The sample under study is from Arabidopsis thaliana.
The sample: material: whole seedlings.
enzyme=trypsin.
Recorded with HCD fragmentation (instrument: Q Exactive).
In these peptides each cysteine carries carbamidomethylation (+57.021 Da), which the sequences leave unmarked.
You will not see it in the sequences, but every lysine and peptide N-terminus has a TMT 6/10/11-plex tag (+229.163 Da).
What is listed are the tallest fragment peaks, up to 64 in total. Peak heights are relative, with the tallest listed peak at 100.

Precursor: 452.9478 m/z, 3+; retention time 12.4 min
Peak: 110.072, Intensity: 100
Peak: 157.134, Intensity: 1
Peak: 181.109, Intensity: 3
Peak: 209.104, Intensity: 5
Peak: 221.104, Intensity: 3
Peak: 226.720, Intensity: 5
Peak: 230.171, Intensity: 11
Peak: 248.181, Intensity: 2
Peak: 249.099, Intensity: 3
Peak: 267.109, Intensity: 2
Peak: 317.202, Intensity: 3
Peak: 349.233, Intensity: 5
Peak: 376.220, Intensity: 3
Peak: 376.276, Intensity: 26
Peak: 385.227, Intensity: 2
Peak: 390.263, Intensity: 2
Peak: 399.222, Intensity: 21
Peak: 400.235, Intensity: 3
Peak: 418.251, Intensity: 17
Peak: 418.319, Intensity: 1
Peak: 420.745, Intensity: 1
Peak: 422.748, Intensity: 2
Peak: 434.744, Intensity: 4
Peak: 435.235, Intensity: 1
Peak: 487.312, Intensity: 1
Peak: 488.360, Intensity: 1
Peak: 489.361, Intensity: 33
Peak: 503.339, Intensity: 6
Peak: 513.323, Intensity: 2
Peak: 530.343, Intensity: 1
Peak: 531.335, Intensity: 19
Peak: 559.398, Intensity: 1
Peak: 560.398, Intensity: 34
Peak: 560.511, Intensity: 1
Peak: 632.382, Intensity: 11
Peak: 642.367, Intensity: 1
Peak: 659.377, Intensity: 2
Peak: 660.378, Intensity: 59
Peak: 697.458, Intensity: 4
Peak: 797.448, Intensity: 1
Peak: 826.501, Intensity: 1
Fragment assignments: 376.28 -> y1 +K, 489.36 -> y2 +L, 560.40 -> y3 +A, 697.46 -> y4 +H, 349.23 -> y4^2+, 826.50 -> y5 +E, 317.20 -> b1 +S, 418.25 -> b2 +T, 531.34 -> b3 +L, 660.38 -> b4 +E, 399.22 -> b5^2+ +H, 434.74 -> b6^2+ +A, 513.32 -> b3-18, 642.37 -> b4-18, 503.34 -> a3, 632.38 -> a4, 181.11 -> int(HA-28), 209.10 -> int(HA), 249.10 -> int(EH-18), 267.11 -> int(EH), 110.07 -> immonium H, 230.17 -> intact tag
Suggested sequence: STLEHALK
Est. probability: 90%
Alternatives: none in contention
Error: +2.7 ppm
Share of listed intensity explained: 91%
Backbone bonds with an ion: 7 of 7
Source protein: Outer envelope pore protein 16-1, chloroplastic (OEP161, Q9ZV24)
Residues: 61-68
Order taken from the database: none